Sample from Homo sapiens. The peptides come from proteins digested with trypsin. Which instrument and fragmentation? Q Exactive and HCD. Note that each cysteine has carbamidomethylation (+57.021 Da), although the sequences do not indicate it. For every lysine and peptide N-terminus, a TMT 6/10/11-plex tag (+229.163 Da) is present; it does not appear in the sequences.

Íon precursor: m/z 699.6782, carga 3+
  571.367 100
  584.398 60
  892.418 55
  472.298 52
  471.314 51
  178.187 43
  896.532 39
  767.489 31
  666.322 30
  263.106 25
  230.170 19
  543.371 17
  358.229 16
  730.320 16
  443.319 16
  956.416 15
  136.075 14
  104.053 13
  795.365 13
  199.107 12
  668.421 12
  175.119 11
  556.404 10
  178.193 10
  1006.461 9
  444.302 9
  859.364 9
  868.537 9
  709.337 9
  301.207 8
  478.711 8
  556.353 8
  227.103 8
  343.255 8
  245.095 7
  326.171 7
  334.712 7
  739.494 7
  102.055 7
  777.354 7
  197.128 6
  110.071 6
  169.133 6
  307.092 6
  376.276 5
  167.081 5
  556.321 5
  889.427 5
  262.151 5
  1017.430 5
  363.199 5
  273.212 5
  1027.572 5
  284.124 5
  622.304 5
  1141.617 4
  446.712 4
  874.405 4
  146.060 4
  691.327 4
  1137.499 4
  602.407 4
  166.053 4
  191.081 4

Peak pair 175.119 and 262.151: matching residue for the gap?
It works out to 87.032, which fits serine (S) (residue mass 87.032).

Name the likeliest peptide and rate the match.
LEVPVEMNPEGYM[+15.9949]TSR 0.99

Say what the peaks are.
102.055 → imm. E
104.053 → imm. M
136.075 → imm. Y
169.133 → internal VP-CO
175.119 → y1
197.128 → internal VP
199.107 → internal PE-CO
227.103 → internal PE
230.170 → intact tag
262.151 → y2
284.124 → internal PEG
326.171 → internal EVP
343.255 → b1
363.199 → y3
444.302 → a2
446.712 → y8-CH4SO²⁺
472.298 → b2
478.711 → y8²⁺
543.371 → a3
571.367 → b3
666.322 → y6-CH4SO
668.421 → b4
730.320 → y6
739.494 → a5
767.489 → b5
795.365 → y7-CH4SO
859.364 → y7
868.537 → a6
892.418 → y8-CH4SO
896.532 → b6
956.416 → y8
1006.461 → y9-CH4SO
1027.572 → b7
1137.499 → y10-CH4SO
1141.617 → b8

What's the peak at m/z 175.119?
The peak at m/z 175.119 is assigned to y1, which represents the last residue (R), charge 1+.

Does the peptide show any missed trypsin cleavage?
It has none.

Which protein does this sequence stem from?
Basal cell adhesion molecule (BCAM, P50895), residues 192 to 207.

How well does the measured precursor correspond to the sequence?
We calculate m/z 699.6780, so the error is +0.3 ppm.